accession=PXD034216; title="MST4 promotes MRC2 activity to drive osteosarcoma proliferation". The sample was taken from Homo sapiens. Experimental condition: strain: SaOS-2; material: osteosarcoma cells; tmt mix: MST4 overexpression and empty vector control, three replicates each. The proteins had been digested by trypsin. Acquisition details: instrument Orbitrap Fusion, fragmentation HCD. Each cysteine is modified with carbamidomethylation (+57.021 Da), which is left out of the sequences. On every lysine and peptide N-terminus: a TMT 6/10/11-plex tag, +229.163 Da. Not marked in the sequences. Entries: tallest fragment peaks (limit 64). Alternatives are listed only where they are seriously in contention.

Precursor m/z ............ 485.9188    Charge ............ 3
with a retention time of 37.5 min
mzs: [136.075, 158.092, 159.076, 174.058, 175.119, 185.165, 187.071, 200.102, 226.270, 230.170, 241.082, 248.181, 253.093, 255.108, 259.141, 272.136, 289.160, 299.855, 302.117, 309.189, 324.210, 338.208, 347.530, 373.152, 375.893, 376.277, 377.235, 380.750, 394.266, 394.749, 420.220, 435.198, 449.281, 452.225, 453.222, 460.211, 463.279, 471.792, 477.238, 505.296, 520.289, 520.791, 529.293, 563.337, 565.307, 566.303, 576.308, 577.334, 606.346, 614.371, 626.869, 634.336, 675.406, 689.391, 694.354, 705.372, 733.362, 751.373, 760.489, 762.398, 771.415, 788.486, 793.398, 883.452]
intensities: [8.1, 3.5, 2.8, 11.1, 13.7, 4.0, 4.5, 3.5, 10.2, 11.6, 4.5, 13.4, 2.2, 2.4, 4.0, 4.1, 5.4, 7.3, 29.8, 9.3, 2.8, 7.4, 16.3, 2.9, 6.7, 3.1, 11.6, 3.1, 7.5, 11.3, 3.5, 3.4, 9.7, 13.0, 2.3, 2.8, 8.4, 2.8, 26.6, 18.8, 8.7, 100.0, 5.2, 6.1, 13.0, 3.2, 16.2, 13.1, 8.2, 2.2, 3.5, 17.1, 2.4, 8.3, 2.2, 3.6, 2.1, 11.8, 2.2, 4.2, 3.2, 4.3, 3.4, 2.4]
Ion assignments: [(136.075, "imm Y"), (158.092, "y1-NH3+"), (175.119, "y1+"), (230.170, "tag ion"), (272.136, "y2-NH3+"), (289.160, "y2+"), (377.235, "b1+"), (435.198, "y3-NH3+"), (452.225, "y3+"), (505.296, "b2+"), (565.307, "y4+"), (606.346, "a3+"), (634.336, "b3+"), (694.354, "y5+"), (705.372, "b4+"), (733.362, "y6-H2O+"), (751.373, "y6+"), (762.398, "b5+")]
Proposed sequence: FQEAGELYNR - 99%
Mods: only the fixed ones
Elemental formula: C62[13C]4H99N16[15N]O20
Monoisotopic mass: 1454.7357 Da
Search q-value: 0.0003
Protein: Protein RRP5 homolog (PDCD11, Q14690)
Position in protein: 1707-1716
Protein's organism: Homo sapiens
Neutral mass: 1454.735 Da
Residues the ladder does not order: none